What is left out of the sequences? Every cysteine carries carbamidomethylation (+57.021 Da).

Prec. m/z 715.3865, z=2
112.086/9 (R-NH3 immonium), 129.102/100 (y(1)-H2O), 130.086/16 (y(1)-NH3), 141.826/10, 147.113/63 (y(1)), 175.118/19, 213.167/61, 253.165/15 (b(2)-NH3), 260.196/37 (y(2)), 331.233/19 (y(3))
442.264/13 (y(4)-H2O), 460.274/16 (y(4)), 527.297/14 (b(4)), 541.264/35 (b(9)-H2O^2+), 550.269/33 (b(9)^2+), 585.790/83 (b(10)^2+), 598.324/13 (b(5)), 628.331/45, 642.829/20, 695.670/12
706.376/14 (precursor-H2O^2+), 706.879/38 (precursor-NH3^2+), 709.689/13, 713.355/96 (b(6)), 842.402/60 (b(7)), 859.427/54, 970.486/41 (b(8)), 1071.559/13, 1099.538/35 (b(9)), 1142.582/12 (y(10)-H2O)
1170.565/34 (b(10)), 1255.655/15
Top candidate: LRQEADEKEALK, firm, 99%
PTMs: none
Formula: C60H104N18O22
Neutral mass: 1428.758 Da
Order not shown by the fragments: L1-E4

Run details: The sample analysed here came from Dreissena polymorpha. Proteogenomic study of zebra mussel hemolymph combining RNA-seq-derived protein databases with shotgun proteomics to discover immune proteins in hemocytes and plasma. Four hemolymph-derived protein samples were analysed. enzyme=trypsin. The peptides were measured on Q Exactive.